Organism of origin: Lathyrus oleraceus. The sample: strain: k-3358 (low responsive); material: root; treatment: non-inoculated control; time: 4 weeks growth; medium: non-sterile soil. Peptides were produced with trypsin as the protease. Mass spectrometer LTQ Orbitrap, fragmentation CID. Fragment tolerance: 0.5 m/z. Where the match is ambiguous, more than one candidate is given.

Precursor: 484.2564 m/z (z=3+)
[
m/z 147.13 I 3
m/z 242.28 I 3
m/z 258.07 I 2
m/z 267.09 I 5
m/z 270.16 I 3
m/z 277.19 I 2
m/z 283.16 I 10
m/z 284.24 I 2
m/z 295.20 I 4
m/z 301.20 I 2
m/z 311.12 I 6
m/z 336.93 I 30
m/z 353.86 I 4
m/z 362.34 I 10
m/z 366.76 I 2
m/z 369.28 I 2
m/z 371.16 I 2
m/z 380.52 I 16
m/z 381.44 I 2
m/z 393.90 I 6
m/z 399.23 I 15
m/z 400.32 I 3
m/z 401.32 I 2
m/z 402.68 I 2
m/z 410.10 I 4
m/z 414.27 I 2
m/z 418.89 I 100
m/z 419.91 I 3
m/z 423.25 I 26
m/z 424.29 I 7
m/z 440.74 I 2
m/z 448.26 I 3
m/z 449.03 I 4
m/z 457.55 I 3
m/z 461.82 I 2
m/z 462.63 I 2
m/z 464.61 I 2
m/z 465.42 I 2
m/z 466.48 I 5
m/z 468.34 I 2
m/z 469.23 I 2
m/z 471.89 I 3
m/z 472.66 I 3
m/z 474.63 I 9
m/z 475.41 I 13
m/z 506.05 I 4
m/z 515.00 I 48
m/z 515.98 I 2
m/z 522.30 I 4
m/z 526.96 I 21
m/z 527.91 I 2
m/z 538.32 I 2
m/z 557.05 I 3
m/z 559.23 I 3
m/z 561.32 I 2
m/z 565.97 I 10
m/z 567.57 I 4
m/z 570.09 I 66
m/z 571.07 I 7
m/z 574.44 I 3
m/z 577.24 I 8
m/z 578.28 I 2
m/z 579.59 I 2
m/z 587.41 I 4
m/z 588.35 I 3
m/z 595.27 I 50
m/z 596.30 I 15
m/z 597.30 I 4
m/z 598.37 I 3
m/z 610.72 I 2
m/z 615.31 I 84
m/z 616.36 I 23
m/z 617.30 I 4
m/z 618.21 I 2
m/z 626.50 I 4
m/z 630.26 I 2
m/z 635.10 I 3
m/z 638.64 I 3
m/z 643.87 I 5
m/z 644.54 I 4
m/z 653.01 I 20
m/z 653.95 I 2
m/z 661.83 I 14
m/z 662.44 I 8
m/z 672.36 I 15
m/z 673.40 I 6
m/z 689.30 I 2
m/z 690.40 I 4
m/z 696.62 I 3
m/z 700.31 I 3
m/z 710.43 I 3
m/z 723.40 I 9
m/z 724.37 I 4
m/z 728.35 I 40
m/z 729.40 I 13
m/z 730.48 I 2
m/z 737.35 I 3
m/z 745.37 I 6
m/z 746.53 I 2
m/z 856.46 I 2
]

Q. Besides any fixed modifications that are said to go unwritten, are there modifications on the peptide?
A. No, none.

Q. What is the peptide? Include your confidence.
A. RLESELKGDFEK
How sure: secure, 99%

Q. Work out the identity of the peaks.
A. 147.13 y1; 270.16 b2; 362.34 y6++; 399.23 b3; 400.32 b3 13C; 418.89 y7++; 423.25 y3; 424.29 y3 13C; 469.23 b4-NH3; 515.00 b9++; 526.96 y9++; 538.32 y4; 577.24 y5-H2O; 595.27 y5; 596.30 y5 13C; 615.31 b5; 616.36 b5 13C; 653.01 b11++; 723.40 y6; 724.37 y6 13C; 728.35 b6; 729.40 b6 13C; 856.46 b7